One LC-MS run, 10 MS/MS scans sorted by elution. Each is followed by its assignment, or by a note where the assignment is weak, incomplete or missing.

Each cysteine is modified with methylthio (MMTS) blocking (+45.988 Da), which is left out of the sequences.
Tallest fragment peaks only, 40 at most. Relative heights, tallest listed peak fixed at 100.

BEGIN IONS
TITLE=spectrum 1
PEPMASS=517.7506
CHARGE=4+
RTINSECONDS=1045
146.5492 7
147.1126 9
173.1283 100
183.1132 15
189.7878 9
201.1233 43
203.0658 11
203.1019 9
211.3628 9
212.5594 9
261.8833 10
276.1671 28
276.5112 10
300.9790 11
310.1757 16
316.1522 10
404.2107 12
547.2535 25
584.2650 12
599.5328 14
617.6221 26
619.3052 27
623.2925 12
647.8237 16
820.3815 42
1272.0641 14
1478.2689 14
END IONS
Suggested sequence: SLEVSEEKANQREEEYK
Match confidence: 90%
Could also be: none close
Labelled peaks:
147.1126 y1
173.1283 a2
183.1132 b2-H2O
201.1233 b2
310.1757 y2
316.1522 internal EVS
547.2535 y13^3
623.2925 y15^3
647.8237 y10^2
820.3815 y13^2

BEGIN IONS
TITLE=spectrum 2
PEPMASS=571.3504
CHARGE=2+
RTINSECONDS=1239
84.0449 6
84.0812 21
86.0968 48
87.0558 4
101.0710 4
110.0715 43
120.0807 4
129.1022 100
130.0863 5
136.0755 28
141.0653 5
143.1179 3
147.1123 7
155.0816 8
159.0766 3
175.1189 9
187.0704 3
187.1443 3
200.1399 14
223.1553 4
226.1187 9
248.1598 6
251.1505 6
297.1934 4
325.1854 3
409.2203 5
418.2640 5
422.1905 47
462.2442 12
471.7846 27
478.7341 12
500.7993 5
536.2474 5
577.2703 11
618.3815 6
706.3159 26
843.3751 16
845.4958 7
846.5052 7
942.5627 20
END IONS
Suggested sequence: AKPGAVSIGLTK
Match confidence: 99%
Could also be: none close
Labelled peaks:
84.0812 K-NH3 immonium
86.0968 L/I immonium
129.1022 y1-H2O
130.0863 y1-NH3
147.1123 y1
200.1399 b2
226.1187 internal PGA
248.1598 y2
297.1934 b3
325.1854 internal PGAV
418.2640 y4
471.7846 y10^2
618.3815 y6
845.4958 y9
846.5052 y9 13C
942.5627 y10
Further peaks fit a co-eluting peptide: ADIHEDWTR (2+, m/z 571.76): y1 175.1189, b2 187.0704, y3 462.2442, y4 577.2703, y5 706.3159, y6 843.3751

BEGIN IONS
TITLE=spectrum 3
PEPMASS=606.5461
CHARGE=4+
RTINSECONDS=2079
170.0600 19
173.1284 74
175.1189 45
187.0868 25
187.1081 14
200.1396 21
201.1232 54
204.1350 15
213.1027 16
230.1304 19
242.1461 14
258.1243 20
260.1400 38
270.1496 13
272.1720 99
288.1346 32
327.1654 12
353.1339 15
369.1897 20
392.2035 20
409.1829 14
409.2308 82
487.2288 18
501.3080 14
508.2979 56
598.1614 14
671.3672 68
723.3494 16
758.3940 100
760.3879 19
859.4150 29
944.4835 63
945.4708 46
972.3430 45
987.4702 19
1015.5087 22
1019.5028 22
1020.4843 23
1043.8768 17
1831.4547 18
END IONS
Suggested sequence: VTWAQEEHKNQGAWSYVHPR
Match confidence: 90%
Could also be: none close
Labelled peaks:
173.1284 a2
175.1189 y1
201.1232 b2
230.1304 internal WA-CO
258.1243 internal WA
260.1400 internal TW-CO
272.1720 y2
288.1346 internal TW
369.1897 b3-H2O
392.2035 y3-NH3
409.2308 y3
487.2288 internal TWAQ
508.2979 y4
671.3672 y5
758.3940 y6
1015.5087 y8

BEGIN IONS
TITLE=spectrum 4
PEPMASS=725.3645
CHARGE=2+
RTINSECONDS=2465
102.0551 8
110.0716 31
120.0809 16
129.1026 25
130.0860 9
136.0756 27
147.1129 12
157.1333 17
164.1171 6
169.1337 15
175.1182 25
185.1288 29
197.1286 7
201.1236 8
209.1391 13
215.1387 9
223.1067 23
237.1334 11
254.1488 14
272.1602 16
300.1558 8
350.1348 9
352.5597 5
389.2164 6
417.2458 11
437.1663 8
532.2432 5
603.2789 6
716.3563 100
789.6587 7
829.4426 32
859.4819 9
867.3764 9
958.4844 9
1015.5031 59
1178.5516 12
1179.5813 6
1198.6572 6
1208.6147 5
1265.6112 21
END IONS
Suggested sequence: LASYGELPSDIER
Match confidence: 99%
Could also be: none close
Labelled peaks:
102.0551 E immonium
136.0756 Y immonium
157.1333 a2
175.1182 y1
185.1288 b2
254.1488 b3-H2O
272.1602 b3
300.1558 internal GEL
350.1348 internal YGE
417.2458 y3
437.1663 internal SYGE
603.2789 b6-H2O
716.3563 y6
829.4426 y7
958.4844 y8
1015.5031 y9
1265.6112 y11

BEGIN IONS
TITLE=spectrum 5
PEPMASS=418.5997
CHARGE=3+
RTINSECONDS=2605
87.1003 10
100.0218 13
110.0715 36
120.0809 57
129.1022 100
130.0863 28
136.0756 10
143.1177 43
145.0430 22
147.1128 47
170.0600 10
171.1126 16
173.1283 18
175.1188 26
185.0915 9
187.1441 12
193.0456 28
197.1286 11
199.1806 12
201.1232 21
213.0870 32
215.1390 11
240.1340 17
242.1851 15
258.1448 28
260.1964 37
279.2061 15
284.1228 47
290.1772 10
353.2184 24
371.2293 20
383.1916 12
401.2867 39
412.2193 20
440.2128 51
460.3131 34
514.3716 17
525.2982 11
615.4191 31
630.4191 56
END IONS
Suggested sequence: IKPDAVGLSLIK
Match confidence: 99%
Could also be: none close
Labelled peaks:
129.1022 y1-H2O
130.0863 y1-NH3
147.1128 y1
187.1441 y3^2
240.1340 internal GLS-H2O
242.1851 b2
258.1448 internal GLS
260.1964 y2
284.1228 internal PDA
371.2293 internal GLSL
383.1916 internal PDAV
412.2193 internal KPDA
440.2128 internal PDAVG
460.3131 y4
525.2982 b5
630.4191 y6

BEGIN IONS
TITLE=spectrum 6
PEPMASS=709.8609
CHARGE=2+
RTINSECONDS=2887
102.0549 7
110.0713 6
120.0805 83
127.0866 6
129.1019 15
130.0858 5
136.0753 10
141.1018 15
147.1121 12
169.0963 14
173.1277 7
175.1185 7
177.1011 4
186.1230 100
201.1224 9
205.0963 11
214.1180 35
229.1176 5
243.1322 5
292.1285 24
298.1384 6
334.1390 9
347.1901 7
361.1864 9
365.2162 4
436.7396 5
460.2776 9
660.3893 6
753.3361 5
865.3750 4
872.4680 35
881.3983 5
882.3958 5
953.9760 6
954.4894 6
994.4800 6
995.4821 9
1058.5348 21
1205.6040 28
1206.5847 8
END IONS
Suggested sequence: NVFGEPDSLIAEK
Match confidence: 99%
Could also be: none close
Labelled peaks:
102.0549 E immonium
120.0805 F immonium
129.1019 y1-H2O
130.0858 y1-NH3
147.1121 y1
173.1277 internal SL-CO
177.1011 internal FG-CO
186.1230 a2
201.1224 internal SL
205.0963 internal FG
214.1180 b2
334.1390 internal FGE
347.1901 y3
361.1864 b3
436.7396 y8^2
460.2776 y4
660.3893 y6
872.4680 y8
1058.5348 y10
1205.6040 y11

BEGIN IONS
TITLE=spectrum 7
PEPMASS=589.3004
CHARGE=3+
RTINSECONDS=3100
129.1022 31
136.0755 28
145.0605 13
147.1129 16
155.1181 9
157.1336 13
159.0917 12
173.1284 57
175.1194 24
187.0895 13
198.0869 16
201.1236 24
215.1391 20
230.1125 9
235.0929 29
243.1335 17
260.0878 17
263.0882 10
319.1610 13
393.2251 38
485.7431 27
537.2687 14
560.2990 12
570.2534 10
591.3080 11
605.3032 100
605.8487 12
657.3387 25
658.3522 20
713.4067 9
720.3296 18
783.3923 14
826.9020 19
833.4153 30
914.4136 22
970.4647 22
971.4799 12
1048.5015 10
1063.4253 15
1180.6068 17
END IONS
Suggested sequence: LSGDVNPLHIDPDFAR
Match confidence: 99%
Could also be: none close
Labelled peaks:
145.0605 internal SG
173.1284 a2
175.1194 y1
201.1236 b2
260.0878 internal SGD
393.2251 y3
485.7431 y8^2
605.3032 y5
720.3296 y6
783.3923 y14^2
826.9020 y15^2
833.4153 y7
970.4647 y8
1180.6068 y10

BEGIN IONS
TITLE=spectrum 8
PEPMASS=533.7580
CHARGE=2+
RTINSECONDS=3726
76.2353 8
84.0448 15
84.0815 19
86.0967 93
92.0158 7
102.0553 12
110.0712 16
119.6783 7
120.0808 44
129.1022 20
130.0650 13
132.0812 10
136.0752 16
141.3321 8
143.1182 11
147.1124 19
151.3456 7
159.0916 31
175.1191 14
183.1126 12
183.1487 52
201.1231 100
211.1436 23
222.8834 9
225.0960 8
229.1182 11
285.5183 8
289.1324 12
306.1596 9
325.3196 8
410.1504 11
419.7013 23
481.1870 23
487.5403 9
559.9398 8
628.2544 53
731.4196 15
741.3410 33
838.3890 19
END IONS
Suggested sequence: DLPLFANCK
Match confidence: 99%
Could also be: none close
Labelled peaks:
84.0815 K-NH3 immonium
86.0967 L/I immonium
120.0808 F immonium
129.1022 y1-H2O
147.1124 y1
183.1487 internal LP-CO
201.1231 a2
211.1436 internal LP
229.1182 b2
410.1504 y3
419.7013 y7^2
481.1870 y4
628.2544 y5
741.3410 y6
838.3890 y7

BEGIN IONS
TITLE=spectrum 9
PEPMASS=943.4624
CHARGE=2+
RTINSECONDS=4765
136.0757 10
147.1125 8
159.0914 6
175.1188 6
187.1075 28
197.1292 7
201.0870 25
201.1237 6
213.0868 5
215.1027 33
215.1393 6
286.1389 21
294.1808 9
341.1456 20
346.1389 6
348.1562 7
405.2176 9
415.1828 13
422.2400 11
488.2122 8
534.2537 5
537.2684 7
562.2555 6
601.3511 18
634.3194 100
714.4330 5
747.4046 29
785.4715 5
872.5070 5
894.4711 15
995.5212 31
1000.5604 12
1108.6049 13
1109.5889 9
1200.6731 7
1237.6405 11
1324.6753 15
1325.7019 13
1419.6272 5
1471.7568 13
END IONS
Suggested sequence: DVAEFSELTFLPDQFK
Match confidence: 99%
Could also be: none close
Labelled peaks:
147.1125 y1
187.1075 a2
197.1292 internal LT-H2O
201.0870 internal AE
213.0868 internal PD
215.1027 b2
215.1393 internal LT
286.1389 b3
294.1808 y2
341.1456 internal PDQ
348.1562 internal AEF
405.2176 y3-NH3
415.1828 b4
422.2400 y3
488.2122 internal PDQF
534.2537 a5
537.2684 y4
562.2555 b5
634.3194 y5
747.4046 y6
894.4711 y7
995.5212 y8
1108.6049 y9
1237.6405 y10
1324.6753 y11
1471.7568 y12

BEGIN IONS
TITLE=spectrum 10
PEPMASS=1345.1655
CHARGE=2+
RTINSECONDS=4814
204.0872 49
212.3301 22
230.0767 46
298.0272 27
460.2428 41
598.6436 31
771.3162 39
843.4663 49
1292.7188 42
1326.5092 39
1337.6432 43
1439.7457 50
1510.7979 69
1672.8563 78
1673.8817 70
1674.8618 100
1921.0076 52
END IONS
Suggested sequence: DNINEGQFVYAFYTAIVQRPDTK
Match confidence: 60%
Could also be: none close
Labelled peaks:
230.0767 b2
460.2428 y4
771.3162 b7
843.4663 y7
1672.8563 y14

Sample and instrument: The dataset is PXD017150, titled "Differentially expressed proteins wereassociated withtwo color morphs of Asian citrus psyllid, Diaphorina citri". The specimen is from Diaphorina citri. The study compares protein profiles of blue and non-blue (gray and yellow) color morphs of the Asian citrus psyllid, which differ in flight capacity and in how efficiently they transmit the Huanglongbing-associated bacterium. It also asks how infection with that bacterium changes the abundance of immunity-related proteins in each morph. Enzymatic digestion was performed using trypsin. Instrument = Q Exactive.